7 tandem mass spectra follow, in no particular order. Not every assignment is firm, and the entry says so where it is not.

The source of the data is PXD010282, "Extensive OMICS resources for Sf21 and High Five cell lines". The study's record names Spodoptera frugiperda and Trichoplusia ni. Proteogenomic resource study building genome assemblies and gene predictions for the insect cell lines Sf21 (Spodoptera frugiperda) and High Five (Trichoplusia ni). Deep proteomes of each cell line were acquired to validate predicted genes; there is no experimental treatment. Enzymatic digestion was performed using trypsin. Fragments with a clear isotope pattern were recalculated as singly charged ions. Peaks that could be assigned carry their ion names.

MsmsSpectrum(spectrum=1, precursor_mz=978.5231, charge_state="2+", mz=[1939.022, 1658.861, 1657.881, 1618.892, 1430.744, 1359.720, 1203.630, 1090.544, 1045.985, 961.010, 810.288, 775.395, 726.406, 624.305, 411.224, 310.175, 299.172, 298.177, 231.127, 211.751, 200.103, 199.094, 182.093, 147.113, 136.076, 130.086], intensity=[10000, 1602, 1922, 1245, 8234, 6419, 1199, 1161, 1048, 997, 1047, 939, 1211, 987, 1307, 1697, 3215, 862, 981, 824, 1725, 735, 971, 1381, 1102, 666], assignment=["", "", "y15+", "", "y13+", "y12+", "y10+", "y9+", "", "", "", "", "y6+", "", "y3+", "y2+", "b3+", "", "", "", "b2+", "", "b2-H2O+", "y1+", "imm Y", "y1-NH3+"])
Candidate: QAVNLAGVLENVTLTTYK and a sodium ion in place of a proton (+21.982 Da), position not fixed by the fragments 0.90
Source protein: Guanine nucleotide-binding protein-like 3 homolog (LOC113502427, A0A7E5WGH2)

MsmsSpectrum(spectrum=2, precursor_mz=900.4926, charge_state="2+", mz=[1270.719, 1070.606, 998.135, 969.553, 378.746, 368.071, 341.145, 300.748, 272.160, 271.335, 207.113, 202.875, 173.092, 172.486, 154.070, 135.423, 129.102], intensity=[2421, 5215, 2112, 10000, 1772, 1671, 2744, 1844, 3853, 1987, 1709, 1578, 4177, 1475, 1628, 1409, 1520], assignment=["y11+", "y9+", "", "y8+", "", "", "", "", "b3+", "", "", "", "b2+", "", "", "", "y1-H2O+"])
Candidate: TAVADATVTPHTLNFIK at M+1 0.90
PTMs: none
Source protein: Transcription-associated protein 1 isoform X1 (LOC113501572, A0A7E5WD32)

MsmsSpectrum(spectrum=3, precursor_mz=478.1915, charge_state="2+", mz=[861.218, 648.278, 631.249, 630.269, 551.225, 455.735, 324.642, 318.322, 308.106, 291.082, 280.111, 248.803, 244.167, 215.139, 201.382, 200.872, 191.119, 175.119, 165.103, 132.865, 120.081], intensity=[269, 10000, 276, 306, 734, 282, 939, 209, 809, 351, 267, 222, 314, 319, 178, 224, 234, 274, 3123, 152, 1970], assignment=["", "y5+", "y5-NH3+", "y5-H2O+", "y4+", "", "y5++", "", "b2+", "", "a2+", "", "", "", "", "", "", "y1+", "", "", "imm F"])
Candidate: FC[Carbamidomethyl]PSC[Carbamidomethyl]ER 0.55; FC[Carbamidomethyl]PSEC[Carbamidomethyl]R 0.40
The evidence is split between these peptides.

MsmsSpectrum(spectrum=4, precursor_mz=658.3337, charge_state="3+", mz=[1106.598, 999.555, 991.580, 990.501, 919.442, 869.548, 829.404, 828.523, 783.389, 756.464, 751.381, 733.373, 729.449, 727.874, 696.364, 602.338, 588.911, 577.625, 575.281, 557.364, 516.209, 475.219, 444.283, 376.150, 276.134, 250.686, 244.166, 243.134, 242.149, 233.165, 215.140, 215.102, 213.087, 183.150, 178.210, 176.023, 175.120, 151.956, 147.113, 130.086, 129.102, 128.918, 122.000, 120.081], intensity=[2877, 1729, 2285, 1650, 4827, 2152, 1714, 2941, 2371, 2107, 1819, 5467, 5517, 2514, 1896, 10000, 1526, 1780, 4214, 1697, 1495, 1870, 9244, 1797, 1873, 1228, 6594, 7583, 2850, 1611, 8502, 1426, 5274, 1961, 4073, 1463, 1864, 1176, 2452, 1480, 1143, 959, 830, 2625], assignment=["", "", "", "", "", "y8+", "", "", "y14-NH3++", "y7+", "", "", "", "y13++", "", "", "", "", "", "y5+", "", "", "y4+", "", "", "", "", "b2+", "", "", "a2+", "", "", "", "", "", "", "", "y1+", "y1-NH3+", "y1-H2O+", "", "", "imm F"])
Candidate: LEFQM[Oxidation]EDGHLQALPSIK at M+1 0.90
PTMs: oxidation on M5
Source protein: Geranylgeranyl transferase type-2 subunit alpha (LOC113493518, A0A7E5VGD0)

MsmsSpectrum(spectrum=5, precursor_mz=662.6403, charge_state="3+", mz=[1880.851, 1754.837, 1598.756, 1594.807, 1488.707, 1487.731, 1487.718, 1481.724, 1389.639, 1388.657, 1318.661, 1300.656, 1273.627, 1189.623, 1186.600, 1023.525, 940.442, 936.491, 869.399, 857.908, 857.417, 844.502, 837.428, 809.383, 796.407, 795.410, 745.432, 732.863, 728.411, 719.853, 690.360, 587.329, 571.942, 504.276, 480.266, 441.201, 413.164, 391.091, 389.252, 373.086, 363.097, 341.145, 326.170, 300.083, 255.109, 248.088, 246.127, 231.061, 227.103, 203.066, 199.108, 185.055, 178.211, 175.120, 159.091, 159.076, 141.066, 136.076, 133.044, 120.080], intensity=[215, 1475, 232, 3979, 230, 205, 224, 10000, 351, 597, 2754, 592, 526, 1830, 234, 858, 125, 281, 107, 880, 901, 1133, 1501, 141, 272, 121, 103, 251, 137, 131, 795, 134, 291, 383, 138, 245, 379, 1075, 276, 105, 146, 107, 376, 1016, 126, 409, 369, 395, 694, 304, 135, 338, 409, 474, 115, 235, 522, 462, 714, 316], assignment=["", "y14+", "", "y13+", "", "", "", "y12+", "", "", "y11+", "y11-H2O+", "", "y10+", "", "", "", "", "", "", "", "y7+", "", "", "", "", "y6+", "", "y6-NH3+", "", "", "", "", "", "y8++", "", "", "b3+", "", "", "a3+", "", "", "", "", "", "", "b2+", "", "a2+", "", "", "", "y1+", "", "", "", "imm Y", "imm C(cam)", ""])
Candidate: DDC[Carbamidomethyl]LYETEDVTEALRR at M+1 0.90
PTMs: carbamidomethylation on C3
Source protein: Cytochrome b-c1 complex subunit 7 (LOC113502006, A0A7E5WG99)
Another precursor seems to contribute: GTNPEVDSYSVFWDNKK, charge 3, m/z 662.65; its peaks: b2+ = 159.08; y3+ = 389.25; y4+ = 504.28; y5+ = 690.36; y6+ = 837.43; y7+ = 936.49; y8+ = 1023.53; y10+ = 1273.63; y11+ = 1388.66; y12+ = 1487.72

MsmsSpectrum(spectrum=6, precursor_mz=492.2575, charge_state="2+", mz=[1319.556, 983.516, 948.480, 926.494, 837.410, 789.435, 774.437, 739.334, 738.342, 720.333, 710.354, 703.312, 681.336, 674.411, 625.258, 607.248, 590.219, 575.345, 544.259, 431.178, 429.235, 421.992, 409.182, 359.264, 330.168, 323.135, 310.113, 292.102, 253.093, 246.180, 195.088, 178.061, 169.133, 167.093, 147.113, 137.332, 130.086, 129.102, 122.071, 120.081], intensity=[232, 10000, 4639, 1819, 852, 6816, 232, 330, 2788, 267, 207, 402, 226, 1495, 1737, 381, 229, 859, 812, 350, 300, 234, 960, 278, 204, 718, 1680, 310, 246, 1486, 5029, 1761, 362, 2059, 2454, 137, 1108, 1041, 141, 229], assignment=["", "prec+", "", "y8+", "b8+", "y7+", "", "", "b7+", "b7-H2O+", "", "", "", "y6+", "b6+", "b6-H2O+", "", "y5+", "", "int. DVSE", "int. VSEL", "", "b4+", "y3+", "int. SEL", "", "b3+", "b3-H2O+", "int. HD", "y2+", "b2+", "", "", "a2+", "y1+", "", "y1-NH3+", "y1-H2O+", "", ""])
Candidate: GHDVSELVK 0.90
PTMs: none
Peptide ends: one end was not made by the enzyme

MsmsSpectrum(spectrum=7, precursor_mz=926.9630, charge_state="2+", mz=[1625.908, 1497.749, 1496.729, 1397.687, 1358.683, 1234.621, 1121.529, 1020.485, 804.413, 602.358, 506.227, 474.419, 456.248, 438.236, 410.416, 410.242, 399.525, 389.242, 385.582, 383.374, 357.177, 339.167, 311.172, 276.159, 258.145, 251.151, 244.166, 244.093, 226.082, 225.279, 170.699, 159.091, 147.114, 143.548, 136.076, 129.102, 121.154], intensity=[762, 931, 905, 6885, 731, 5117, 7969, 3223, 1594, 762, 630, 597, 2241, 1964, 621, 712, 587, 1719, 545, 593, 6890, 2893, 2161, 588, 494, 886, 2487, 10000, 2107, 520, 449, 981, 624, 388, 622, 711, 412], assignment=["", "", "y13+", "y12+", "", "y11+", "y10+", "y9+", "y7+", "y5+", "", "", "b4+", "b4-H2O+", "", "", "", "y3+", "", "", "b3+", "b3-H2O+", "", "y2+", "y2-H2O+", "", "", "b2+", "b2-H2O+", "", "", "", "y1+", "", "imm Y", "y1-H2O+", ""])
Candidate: ENIVYLTSESN[Deamidated]NVIEK 0.85; ENIVYLTSESNN[Deamidated]VIEK 0.10
Too few site-determining ions to place the modification firmly.
PTMs: deamidation on N11
Source protein: tRNA (guanine(9)-N(1))-methyltransferase (LOC113504605, A0A7E5WR24)